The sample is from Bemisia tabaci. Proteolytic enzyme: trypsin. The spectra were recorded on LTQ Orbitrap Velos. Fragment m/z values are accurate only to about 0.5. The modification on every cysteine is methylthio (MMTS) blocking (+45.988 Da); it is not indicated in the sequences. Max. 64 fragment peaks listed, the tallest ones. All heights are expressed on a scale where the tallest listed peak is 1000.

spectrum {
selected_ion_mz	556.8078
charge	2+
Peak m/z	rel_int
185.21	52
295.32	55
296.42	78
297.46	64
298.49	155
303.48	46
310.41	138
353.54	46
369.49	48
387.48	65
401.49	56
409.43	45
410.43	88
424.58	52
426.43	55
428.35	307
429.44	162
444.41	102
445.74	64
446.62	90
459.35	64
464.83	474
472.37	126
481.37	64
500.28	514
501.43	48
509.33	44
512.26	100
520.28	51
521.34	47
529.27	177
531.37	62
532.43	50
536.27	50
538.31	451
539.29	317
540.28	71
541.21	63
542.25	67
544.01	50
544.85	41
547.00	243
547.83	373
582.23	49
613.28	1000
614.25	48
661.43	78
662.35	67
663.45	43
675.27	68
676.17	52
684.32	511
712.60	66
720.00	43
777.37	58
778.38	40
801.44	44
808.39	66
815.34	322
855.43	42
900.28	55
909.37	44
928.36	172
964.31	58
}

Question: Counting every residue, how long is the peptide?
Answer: Peptide length = 12 residues.

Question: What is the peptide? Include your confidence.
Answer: AILMAGPPGTGK - high, 99%

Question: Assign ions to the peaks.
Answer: 185.21 [b2] | 459.35 [y5] | 464.83 [y10++] | 472.37 [a5] | 500.28 [b5] | 501.43 [b5 isotope] | 512.26 [y11-H2O++] | 529.27 [a6] | 547.83 [precursor-H2O++] | 613.28 [y7] | 614.25 [y7 isotope] | 684.32 [y8] | 808.39 [b9] | 815.34 [y9] | 909.37 [b10] | 928.36 [y10]

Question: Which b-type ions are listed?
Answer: b2, b5, b9 and b10.